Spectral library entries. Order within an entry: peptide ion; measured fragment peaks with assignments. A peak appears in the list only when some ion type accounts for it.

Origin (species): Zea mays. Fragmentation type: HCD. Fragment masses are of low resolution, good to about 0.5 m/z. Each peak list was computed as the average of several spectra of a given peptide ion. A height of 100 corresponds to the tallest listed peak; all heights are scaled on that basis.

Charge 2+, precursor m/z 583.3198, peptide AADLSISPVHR
143.11 34 b2
157.21 4 y1-H2O
175.18 25 y1
258.17 60 b3
295.22 4 y2-NH3
298.23 11 y5^2
312.24 7 y2
343.25 10 a4
371.26 5 b4
411.33 4 y3
440.32 13 b5-H2O
458.30 8 b5
491.35 4 y4-NH3
508.41 35 y4
509.39 8 y4 isotope
574.45 12 parent-H2O^2
578.34 4 y5-NH3
595.40 75 y5
596.41 16 y5 isotope
658.45 4 b7
708.48 47 y6
709.48 9 y6 isotope
777.56 5 y7-H2O
778.50 6 y7-NH3
795.52 100 y7
796.52 24 y7 isotope
908.62 14 y8
909.59 4 y8 isotope
1023.61 12 y9
1024.63 5 y9 isotope
Conf.: 99%

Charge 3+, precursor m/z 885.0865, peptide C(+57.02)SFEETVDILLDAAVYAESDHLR
175.21 24 y1
213.28 10 y3^2
220.19 14 a2
230.18 16 b2-H2O
248.15 14 b2
288.28 13 y2
314.20 13 y5^2
395.22 28 b3
425.38 48 y3
426.34 12 y3 isotope
540.41 10 y4
627.46 32 y5
628.50 10 y5 isotope
653.37 12 b5
756.47 22 y6
757.55 13 y6 isotope
827.45 42 y7
828.50 18 y7 isotope
968.49 27 b8
969.60 11 b8 isotope
990.54 100 y8
991.52 51 y8 isotope
1063.54 16 b9-H2O
1081.66 14 b9
1082.58 9 b9 isotope
1089.59 61 y9
1090.59 26 y9 isotope
1160.64 32 y10
1161.68 19 y10 isotope
1231.69 41 y11
1232.72 21 y11 isotope
1346.71 43 y12
1347.67 27 y12 isotope
1459.90 28 y13
1460.80 18 y13 isotope
1572.87 13 y14
1573.98 10 y14 isotope
Conf.: 99%